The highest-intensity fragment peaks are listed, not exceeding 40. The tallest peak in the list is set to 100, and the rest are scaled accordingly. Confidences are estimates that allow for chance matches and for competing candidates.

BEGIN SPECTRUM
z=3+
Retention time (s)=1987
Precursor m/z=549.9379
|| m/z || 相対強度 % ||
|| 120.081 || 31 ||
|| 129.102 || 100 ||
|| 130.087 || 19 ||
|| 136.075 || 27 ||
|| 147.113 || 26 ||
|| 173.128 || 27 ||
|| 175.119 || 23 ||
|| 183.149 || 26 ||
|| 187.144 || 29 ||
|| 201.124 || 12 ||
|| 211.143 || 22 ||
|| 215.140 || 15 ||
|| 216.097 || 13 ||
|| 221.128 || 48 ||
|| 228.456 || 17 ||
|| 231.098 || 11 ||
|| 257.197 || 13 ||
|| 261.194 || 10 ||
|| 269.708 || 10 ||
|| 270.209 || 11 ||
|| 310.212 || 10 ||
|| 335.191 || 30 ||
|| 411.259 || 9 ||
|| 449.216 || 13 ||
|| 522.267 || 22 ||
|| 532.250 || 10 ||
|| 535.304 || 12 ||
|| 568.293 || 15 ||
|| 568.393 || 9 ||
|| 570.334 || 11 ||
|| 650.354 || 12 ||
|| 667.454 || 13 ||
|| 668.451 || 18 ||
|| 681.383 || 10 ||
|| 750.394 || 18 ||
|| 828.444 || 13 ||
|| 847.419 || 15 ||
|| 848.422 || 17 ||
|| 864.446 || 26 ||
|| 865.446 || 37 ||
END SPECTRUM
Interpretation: TFNQNSQFIQHQR
Estimated confidence: highly likely, 90%
Modified residues: none
Calculated monoisotopic mass: 1646.7914 Da
Share of listed intensity explained: 20%
Source protein: Zinc finger protein 829 (ZNF829, Q3KNS6)
Position in protein: 164-176
Species: Homo sapiens
Measured neutral mass: 1646.792 Da
Labelled peaks:
m/z 120.081: imm(F)
m/z 175.119: y1
m/z 221.128: a2
m/z 522.267: y8 2+
m/z 568.293: y4
m/z 681.383: y5
m/z 828.444: y6

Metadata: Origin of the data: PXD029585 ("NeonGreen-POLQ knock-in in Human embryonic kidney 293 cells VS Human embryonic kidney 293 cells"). Species sampled: Homo sapiens. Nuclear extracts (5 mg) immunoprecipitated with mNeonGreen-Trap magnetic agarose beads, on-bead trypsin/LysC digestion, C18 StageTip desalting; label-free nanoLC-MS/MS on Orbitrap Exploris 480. Sample details: strain: HEK-293T; material: nuclear extract; extract: mNeonGreen-Trap immunoprecipitation. Protease for the digest: trypsin. Peptides were fragmented with HCD and the spectra were recorded on Orbitrap Exploris 480.